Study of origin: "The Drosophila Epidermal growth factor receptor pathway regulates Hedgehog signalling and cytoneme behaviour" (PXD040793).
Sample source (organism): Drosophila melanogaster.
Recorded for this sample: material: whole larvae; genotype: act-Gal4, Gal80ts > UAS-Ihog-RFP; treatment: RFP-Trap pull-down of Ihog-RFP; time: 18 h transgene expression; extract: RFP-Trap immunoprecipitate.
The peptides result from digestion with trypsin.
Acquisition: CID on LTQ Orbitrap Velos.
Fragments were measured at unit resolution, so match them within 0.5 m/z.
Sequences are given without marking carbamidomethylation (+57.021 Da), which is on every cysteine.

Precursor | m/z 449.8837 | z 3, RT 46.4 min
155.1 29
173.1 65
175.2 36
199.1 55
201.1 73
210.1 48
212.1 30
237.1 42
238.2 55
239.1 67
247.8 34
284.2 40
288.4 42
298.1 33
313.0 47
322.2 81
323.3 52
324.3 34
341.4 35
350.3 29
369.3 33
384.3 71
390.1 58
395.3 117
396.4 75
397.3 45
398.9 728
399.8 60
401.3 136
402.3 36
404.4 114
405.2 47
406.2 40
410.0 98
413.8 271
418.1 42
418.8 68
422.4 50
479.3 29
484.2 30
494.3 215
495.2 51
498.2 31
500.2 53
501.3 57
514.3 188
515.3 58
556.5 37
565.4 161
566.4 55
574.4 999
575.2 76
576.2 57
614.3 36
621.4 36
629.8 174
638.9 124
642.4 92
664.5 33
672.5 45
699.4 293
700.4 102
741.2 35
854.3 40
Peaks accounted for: 395.3 is y(3), 664.5 is y(6), 574.4 is y(10)(2+), 638.9 is y(11)(2+), 201.1 is b(2), 498.2 is b(4), 741.2 is b(7), 854.3 is b(8), 565.4 is y(10)-H2O(2+), 629.8 is y(11)-H2O(2+), 173.1 is a(2), 494.3 is y(4) or y(9)(2+)
Peptide candidates:
* AECHADGLVTFK [0.99]
Calculated mass: 1346.6289 Da
Bonds covered: 7 of 11
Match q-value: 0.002
Source protein: GEO09033p1 (BcDNA:LP01642, Q9VYV6)
Position in protein: 66-77
Precursor neutral mass: 1346.629 Da
Stretches of unproven order: C3-H4, A5-D6, T10-K12